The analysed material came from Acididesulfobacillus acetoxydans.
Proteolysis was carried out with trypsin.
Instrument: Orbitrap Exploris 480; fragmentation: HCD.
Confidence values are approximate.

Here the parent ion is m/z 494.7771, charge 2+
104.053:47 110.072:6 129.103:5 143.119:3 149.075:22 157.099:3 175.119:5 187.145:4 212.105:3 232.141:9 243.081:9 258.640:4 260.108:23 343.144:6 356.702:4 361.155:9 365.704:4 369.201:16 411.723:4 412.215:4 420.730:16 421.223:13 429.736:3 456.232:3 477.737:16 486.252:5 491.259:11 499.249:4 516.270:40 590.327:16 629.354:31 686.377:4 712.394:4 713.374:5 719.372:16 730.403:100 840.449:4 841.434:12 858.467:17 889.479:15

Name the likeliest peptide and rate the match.
VGLEVSQTR [high]

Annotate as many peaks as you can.
129.103 a2, 157.099 b2, 175.119 y1, 491.259 y4, 590.327 y5, 713.374 b7, 719.372 y6, 889.479 y8
Probably mixed in: MQTIFHGR/2 at m/z 495.26, with 232.141 y2, 260.108 b2, 361.155 b3, 369.201 y3, 516.270 y4, 629.354 y5, 730.403 y6, 858.467 y7